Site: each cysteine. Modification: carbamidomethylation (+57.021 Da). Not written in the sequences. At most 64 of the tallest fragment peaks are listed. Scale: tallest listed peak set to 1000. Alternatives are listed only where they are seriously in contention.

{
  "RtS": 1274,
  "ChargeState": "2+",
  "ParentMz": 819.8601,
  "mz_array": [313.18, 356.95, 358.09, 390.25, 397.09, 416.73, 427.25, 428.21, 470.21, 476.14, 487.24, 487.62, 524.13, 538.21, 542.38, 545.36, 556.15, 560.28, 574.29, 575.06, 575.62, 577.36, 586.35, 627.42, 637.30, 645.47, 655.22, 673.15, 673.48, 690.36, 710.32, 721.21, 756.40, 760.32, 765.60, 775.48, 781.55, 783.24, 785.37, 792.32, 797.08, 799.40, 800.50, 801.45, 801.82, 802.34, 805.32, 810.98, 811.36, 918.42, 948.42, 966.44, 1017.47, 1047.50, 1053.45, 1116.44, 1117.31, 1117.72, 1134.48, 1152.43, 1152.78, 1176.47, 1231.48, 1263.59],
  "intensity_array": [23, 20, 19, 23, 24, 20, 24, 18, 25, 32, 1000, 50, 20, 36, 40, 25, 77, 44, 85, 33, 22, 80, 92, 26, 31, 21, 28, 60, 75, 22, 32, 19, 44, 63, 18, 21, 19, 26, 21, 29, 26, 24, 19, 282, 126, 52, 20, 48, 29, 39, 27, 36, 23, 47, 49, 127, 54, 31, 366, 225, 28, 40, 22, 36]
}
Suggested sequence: SNSSSEETGSSVPSQR
Conf.: near certain, 99%
PTMs: none; Elemental formula: C62H103N21O31; Error: -4.4 ppm; Share of listed intensity explained: 56%; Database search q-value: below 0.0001; Protein: Protein kinase domain-containing protein (AB1Y20_021331, A0AB34JIE0); Residues: 321-336; Precursor neutral mass: 1637.706 Da
Interpreted peaks: 390.25 y3, 487.24 y4, 586.35 y5, 673.48 y6, 760.32 y7, 918.42 y9, 1047.50 y10, 1176.47 y11, 1263.59 y12, 721.21 b7, 966.44 b10, 1053.45 b11, 1152.43 b12, 470.21 y4-NH3, 799.40 y8-H2O, 574.29 b6-H2O, 805.32 b8-NH3, 948.42 b10-H2O, 1134.48 b12-H2O, 1231.48 b13-H2O

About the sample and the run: The sample material stems from Prymnesium parvum. Experimental condition: strain: 12B1; material: lyophilized cell pellet; extract: tryptic peptides (urea/SDS lysate). Cleavage enzyme: trypsin. Fragmentation by CID; spectra measured on Orbitrap Fusion. Fragment m/z values are accurate only to about 0.5.